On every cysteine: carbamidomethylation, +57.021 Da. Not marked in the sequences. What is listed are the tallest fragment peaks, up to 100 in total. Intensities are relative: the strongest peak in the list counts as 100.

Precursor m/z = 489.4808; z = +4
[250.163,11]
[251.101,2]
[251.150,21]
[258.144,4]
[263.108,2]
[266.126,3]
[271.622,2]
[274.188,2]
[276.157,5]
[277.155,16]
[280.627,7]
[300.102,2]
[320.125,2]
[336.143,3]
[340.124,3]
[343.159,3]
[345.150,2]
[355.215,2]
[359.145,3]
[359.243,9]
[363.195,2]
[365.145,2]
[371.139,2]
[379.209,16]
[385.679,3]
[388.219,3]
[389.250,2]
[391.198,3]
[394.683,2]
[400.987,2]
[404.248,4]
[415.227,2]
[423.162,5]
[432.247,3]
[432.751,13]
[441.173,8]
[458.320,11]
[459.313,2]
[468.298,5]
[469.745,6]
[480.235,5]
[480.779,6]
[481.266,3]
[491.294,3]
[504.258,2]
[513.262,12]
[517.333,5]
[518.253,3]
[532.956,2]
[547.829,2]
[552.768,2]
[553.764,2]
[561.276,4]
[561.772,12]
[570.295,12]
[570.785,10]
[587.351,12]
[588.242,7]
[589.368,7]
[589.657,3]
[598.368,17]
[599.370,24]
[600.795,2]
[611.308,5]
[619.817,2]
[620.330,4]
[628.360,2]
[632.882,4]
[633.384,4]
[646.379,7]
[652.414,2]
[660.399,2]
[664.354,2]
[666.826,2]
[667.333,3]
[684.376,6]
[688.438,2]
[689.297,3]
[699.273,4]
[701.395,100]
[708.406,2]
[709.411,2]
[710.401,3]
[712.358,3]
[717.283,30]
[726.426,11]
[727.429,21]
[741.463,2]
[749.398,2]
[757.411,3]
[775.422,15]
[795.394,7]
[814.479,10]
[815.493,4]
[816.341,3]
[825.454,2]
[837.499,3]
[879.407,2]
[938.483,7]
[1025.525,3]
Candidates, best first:
* DSHTFEVNSYEELKEK	99%
Modifications: none; Molecular formula: C85H127N21O32; Calculated monoisotopic mass: 1953.8956 Da; Share of listed intensity explained: 30%; Backbone bonds with an ion: 11 of 15; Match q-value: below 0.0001; Source protein: Proline--tRNA ligase (proS, Q1CXV1); Position in protein: 409-424; Taxon: Myxococcus xanthus; Measured neutral mass: 1953.894 Da
Assigned peaks: y4-H2O^2+ (250.163) | y2-H2O (258.144) | y2 (276.157) | b3 (340.124) | EVN internal (343.159) | b6^2+ (359.145) | NSY internal (365.145) | y6-H2O^2+ (379.209) | y6^2+ (388.219) | y3 (404.248) | b4-H2O (423.162) | b4 (441.173) | y7^2+ (469.745) | y8-H2O^2+ (504.258) | y8^2+ (513.262) | y4 (517.333) | y9-H2O^2+ (561.276) | y9-NH3^2+ (561.772) | b5 (588.242) | y10-NH3^2+ (611.308) | y10^2+ (619.817) | y5-H2O (628.360) | y5 (646.379) | b6-H2O (699.273) | b6 (717.283) | y6-H2O (757.411) | y6 (775.422) | y7 (938.483) | y8 (1025.525)

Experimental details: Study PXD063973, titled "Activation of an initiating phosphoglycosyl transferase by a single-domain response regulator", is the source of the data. The sample derives from Myxococcus xanthus DK 1622. Sample conditions: strain: DK1622 background; material: cells. Cleavage enzyme: trypsin. Instrument used: Orbitrap Exploris 480. Fragmentation used: HCD.